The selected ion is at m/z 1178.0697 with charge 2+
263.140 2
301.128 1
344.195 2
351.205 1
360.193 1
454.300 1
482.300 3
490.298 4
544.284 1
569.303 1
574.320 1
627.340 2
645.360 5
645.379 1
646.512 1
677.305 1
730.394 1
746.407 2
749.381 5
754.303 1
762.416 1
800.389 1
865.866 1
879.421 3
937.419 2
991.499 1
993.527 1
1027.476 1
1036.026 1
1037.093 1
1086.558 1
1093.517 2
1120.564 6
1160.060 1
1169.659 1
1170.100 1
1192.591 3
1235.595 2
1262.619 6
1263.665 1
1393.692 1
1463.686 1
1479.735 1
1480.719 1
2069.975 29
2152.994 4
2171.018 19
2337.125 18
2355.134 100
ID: IATPVYTTDMAAELEGDSPVFK
P(correct): 99%
Modifications: none
Chemical formula: C105H163N23O36S
Calculated monoisotopic mass: 2354.1352 Da
Error: -4.4 ppm
Bonds covered: 11 of 21
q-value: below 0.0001
Interpreted peaks: 344.195 = int. PVF, 360.193 = int. PVY, 454.300 = a5, 482.300 = b5, 490.298 = y4, 627.340 = b6-H2O, 645.360 = b6, 746.407 = b7, 749.381 = y7, 937.419 = y17²⁺, 991.499 = y9, 1093.517 = b10, 1120.564 = y10, 1235.595 = b12, 1262.619 = y12, 1393.692 = y13, 2069.975 = y19, 2152.994 = y20-H2O, 2171.018 = y20, 2355.134 = precursor

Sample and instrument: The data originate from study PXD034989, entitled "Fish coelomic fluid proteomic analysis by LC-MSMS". Protease used: trypsin. Instrument of acquisition: timsTOF Pro.